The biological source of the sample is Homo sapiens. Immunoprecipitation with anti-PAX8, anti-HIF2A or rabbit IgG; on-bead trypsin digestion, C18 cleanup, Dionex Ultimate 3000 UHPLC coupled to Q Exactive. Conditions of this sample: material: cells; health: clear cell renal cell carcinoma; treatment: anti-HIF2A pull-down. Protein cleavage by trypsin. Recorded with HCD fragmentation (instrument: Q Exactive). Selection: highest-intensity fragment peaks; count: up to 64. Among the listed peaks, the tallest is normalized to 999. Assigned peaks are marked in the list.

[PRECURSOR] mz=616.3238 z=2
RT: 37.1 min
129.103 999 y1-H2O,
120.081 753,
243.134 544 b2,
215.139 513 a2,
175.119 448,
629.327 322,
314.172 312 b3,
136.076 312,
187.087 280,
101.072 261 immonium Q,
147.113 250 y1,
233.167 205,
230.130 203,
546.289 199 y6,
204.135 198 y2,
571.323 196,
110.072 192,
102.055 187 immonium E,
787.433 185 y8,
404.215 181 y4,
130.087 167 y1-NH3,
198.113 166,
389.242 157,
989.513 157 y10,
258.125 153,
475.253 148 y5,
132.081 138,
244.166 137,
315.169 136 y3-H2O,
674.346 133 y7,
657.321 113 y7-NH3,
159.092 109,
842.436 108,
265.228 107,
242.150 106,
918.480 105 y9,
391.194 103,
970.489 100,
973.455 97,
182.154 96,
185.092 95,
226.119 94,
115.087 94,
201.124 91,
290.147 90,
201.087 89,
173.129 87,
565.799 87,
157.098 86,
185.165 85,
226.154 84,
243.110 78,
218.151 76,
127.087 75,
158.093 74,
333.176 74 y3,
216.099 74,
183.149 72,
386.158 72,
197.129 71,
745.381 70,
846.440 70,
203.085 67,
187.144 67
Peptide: LEAMLQAAAEGK
Match confidence: very strong, 99%
Modifications: none
Formula: C52H90N14O18S
Precursor mass error: +4.2 ppm
Cleavages seen: 10 of 11
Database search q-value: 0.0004
From protein: Protein bicaudal C homolog 1 (BICC1, Q9H694)
Protein positions: 58-69
Species: Homo sapiens
Residues the ladder does not order: L1-E2